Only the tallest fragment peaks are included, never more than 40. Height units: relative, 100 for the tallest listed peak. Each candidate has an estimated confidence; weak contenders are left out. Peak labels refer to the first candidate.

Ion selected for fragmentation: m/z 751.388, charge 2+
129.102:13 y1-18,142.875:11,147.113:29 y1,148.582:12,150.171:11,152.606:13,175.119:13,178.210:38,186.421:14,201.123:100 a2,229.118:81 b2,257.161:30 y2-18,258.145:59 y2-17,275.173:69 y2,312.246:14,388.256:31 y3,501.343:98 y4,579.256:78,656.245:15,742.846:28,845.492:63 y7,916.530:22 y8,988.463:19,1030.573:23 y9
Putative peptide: VEENNANMVLIQK
How sure: 0.99
PTMs: none
Calculated mass: 1500.7606 Da
Matched intensity: 70%
Cleavages seen: 8 of 12
Protein match: Centromere-associated protein E-like isoform X1 (LOC113507252, A0A7E5X0I2)
Residues: 2423-2435
Observed mass: 1500.761 Da
Residues whose order the peaks leave open: V1-E2, E3-N4, N7-V9

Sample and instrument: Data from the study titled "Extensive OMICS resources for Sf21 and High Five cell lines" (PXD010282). The study covers Spodoptera frugiperda and Trichoplusia ni. The sample: strain: High Five; material: cells; extract: tryptic peptides, high pH reversed-phase prefractionated; method: MaxQuant Andromeda peak list, HCD FTMS. The protease here was trypsin. The software merged each recognised isotope cluster into one peak at charge 1.